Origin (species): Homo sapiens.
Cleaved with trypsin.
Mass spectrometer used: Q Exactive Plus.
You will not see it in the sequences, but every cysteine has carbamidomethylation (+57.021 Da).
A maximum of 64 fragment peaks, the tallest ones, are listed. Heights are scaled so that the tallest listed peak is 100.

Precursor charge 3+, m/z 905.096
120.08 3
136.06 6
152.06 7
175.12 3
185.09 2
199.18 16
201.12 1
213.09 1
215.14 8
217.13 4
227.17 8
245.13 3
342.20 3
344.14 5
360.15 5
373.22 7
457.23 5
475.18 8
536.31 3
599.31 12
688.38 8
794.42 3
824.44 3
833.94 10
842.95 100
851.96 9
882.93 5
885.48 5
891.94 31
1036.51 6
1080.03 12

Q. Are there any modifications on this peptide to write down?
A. Yes, phosphorylation on S18.

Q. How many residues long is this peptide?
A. The peptide is 23 residues long.

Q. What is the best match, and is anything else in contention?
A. ILDDPFDDPPDLLIPDRS(ph)PEPTR (prob. 99%)

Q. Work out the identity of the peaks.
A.
- 175.12: y1
- 373.22: y3
- 599.31: y5
- 891.94: y15^2+
- 227.17: b2
- 342.20: b3
- 457.23: b4
- 824.44: y7-98
- 1036.51: y9-98
- 688.38: y12-98^2+
- 794.42: y14-98^2+
- 842.95: y15-98^2+
- 882.93: y15-18^2+
- 1080.03: y19-98^2+
- 199.18: a2
- 185.09: internal-DP-28
- 213.09: internal-DP
- 217.13: internal-PF-28
- 245.13: internal-PF
- 344.14: internal-LDD
- 360.15: internal-DPF
- 475.18: internal-DDPF
- 536.31: internal-PPDLL
- 120.08: immonium F

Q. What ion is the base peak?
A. m/z 842.95 is due to y15-98^2+, that is, the last 15 residues (PPDLLIPDRSPEPTR), charge 2+ after loss of phosphoric acid.

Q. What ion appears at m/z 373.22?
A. You are looking at y3 at m/z 373.22, which corresponds to the last 3 residues (PTR), charge 1+.

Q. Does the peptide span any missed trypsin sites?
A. n = 1; after R17.